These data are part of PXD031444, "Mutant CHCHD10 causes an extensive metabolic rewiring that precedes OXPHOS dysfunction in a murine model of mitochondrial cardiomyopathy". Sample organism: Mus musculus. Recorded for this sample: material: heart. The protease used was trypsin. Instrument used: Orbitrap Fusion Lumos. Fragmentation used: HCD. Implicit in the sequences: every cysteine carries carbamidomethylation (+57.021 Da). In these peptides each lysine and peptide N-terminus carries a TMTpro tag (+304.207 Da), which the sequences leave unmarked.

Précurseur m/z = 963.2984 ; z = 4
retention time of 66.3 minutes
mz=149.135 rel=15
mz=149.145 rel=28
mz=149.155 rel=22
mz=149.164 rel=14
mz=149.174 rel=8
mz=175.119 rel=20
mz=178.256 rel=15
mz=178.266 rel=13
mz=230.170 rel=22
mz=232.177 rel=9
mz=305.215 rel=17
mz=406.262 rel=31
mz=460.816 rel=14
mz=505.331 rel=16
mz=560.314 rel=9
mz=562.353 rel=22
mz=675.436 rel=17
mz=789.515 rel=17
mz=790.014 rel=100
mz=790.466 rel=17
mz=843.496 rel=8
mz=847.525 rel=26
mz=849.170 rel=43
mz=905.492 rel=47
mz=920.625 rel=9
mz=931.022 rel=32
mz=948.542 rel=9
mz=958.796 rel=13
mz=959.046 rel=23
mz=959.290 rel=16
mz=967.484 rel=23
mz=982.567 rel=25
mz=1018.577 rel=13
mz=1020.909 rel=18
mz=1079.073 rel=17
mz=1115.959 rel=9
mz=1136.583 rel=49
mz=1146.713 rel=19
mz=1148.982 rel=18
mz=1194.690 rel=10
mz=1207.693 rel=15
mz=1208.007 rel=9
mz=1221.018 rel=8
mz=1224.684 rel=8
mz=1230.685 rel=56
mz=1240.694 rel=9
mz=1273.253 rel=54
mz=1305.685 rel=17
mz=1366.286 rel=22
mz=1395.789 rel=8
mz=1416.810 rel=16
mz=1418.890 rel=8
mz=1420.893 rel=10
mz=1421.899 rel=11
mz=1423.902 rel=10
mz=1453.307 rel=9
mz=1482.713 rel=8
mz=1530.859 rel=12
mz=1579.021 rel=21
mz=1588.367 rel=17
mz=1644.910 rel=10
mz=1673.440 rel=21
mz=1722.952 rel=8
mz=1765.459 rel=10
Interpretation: TVGIDDLTGEPLIQREDDKPETVIKR
Match probability: 99%
PTMs: only the fixed ones | Molecular formula: C150[13C]21H288N38[15N]6O54 | Theoretical neutral mass: 3849.1669 Da | Matched intensity: 65% | Bonds covered: 14 of 25 | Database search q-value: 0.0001 | Source protein: GTP:AMP phosphotransferase AK3, mitochondrial (Ak3, Q9WTP7) | Location: 147-172 | Species: Mus musculus
Ions assigned: {"175.119": "y1", "920.625": "y5", "460.816": "y5^2+", "1146.713": "y7", "1579.021": "y8", "790.014": "y8^2+", "847.525": "y9^2+", "1273.253": "y16^2+", "849.170": "y16^3+", "1366.286": "y18^2+", "1416.810": "y19^2+", "982.567": "y20^3+", "1530.859": "y21^2+", "1020.909": "y21^3+", "1588.367": "y22^2+", "1644.910": "y23^2+", "1673.440": "y24^2+", "1115.959": "y24^3+", "1722.952": "y25^2+", "1148.982": "y25^3+", "406.262": "b1", "505.331": "b2", "562.353": "b3", "675.436": "b4", "790.466": "b5", "905.492": "b6", "1018.577": "b7", "1305.685": "b10", "1079.073": "b17^2+", "1136.583": "b18^2+", "958.796": "prec-H2O^4+", "959.046": "prec-NH3^4+", "305.215": "intact tag", "959.290": "prec-NH3^4+ isotope"}